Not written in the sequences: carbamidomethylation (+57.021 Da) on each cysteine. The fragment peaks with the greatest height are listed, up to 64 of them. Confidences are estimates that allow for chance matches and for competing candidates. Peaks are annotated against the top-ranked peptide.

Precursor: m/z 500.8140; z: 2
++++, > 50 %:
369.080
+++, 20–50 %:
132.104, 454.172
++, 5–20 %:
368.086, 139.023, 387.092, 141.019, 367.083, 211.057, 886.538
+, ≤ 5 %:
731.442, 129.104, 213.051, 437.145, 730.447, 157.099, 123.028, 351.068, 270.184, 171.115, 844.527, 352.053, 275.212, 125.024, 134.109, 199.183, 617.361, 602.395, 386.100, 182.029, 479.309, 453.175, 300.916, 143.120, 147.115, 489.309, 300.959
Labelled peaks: 731.442 y6, 129.104 a1, 157.099 b1, 270.184 b2, 844.527 y7, 275.212 y2, 602.395 y5, 147.115 y1, 489.309 y4
Assignment: (+43.01)-LLEIVDKK (prob. 0.40)

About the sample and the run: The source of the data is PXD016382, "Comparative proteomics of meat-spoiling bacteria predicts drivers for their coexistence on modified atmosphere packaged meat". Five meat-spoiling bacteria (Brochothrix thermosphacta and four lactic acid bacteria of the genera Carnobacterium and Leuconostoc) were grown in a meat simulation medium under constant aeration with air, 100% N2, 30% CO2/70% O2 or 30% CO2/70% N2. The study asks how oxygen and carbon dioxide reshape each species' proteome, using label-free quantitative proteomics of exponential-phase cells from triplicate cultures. The proteins were cleaved with trypsin. Spectra were acquired by HCD fragmentation; the instrument was Q Exactive HF-X.